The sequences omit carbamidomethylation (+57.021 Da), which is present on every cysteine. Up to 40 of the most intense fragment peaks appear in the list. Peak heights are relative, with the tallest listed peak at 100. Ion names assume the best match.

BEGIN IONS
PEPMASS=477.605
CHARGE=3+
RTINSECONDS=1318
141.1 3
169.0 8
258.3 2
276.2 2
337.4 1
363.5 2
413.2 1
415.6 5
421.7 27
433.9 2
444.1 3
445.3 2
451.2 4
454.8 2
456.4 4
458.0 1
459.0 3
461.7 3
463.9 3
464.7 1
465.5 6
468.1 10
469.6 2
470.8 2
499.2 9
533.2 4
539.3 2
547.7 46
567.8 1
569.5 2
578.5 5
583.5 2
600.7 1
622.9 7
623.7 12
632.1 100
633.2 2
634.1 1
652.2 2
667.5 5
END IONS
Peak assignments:
y4	533.2
y8++	463.9
y9++ +A	499.2
y10++ +P	547.7
y12++ +PA	632.1
y12+++	421.7
y13++ +A	667.5
b2 +PA	169.0
b12++	578.5
y12-H2O++	622.9
y12-NH3++	623.7
a2	141.1
Best match: PAPAPAPAKPKEEK
Chance of being right: 99%
Alternative assignments: none
Mods: none; Formula: C65H107N17O19; Bonds covered: 7 of 13; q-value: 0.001; Source protein: Myosin light chain 1/3, skeletal muscle isoform (Myl1, P05977); Protein positions: 18-31; Observed mass: 1429.793 Da; Peptide ends: one end was not made by the enzyme; Stretches of unproven order: P3-A4, P7-P10, K11-E12, E13-K14

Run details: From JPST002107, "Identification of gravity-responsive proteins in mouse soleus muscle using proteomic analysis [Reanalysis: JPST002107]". The sample was taken from Mus musculus. Sample details: strain: C57BL/6J; material: soleus muscle; treatment: hypergravity. Peptides were generated by digestion with trypsin. Mass spectrometer used: LTQ Orbitrap Elite. Low-resolution MS/MS; allow 0.5 m/z on fragment masses.